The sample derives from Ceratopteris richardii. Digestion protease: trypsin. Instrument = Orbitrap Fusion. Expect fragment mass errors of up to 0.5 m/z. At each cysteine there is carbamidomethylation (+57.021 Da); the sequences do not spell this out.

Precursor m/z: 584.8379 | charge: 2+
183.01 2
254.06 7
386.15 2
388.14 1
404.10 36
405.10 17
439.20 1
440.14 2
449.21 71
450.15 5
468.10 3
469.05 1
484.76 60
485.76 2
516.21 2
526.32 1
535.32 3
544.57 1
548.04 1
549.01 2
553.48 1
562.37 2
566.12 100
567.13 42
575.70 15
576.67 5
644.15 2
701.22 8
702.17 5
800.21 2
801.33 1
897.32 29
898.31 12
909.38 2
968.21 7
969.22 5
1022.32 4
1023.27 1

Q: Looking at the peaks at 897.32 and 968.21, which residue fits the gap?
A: For a gap of 70.89, the match is alanine (A), with residue mass 71.04.

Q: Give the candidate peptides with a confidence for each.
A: VTAPVGQQQLK
Conf.: 0.99

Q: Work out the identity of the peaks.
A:
701.22: y6+
897.32: y8+
449.21: y8++
968.21: y9+
484.76: y9++
535.32: y10++
468.10: b5+
1022.32: b10+
254.06: b3-H2O+
575.70: prec-H2O++
469.05: b5+ iso1
702.17: y6+ iso1
898.31: y8+ iso1
969.22: y9+ iso1
1023.27: b10+ iso1

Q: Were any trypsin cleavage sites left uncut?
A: The peptide contains none.

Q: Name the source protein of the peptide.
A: glutamate synthase (ferredoxin) (KP509_38G027700, A0A8T2Q2J3), residues 1546 to 1556.